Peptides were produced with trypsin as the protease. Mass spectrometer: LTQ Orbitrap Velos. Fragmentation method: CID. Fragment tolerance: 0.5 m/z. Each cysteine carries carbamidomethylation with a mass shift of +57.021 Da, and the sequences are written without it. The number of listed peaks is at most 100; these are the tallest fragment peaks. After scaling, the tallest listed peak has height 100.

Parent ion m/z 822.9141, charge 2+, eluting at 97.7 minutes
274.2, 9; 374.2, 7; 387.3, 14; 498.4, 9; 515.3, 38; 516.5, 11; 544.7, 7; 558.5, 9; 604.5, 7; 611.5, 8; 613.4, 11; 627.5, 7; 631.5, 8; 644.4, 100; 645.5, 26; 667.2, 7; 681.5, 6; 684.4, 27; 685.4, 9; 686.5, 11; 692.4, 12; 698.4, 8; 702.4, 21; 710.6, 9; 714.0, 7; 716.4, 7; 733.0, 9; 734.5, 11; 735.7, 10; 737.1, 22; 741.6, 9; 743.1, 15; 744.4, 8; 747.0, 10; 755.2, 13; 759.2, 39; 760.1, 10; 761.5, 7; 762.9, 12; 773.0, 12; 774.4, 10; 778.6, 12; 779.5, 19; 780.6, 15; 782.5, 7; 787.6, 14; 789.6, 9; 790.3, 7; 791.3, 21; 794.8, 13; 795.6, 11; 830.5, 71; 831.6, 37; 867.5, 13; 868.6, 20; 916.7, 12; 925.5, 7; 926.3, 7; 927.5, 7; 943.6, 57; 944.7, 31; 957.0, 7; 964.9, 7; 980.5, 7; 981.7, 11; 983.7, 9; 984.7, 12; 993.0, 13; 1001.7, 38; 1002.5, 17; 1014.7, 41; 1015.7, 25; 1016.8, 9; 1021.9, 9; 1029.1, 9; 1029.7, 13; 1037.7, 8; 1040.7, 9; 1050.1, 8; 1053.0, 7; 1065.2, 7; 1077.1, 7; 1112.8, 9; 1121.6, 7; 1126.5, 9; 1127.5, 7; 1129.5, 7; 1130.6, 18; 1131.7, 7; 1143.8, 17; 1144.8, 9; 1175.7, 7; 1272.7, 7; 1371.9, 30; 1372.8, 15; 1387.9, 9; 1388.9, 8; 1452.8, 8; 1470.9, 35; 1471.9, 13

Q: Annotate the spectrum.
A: y2 274.2 | y3 387.3 | y4-NH3 498.4 | y4 515.3 | y4 13C 516.5 | b6-H2O 613.4 | y5-NH3 627.5 | b6 631.5 | y5 644.4 | y5 13C 645.5 | b7-H2O 684.4 | b7-H2O 13C 685.4 | b7 702.4 | y13++ 779.5 | y6 830.5 | y6 13C 831.6 | y7 943.6 | y7 13C 944.7 | b9-H2O 983.7 | b9 1001.7 | b9 13C 1002.5 | y8 1014.7 | y8 13C 1015.7 | b10 1130.6 | b10 13C 1131.7 | y9 1143.8 | y9 13C 1144.8 | y10 1272.7 | b12 1371.9 | b12 13C 1372.8 | y11 1387.9 | y11 13C 1388.9 | b13-H2O 1452.8 | b13 1470.9 | b13 13C 1471.9

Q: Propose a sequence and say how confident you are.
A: SAVDEEALWEQLVR (confidence 99%)

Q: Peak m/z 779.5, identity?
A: m/z 779.5 = y13++; the last 13 residues (AVDEEALWEQLVR), charge 2+.

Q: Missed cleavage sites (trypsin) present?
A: Zero missed sites.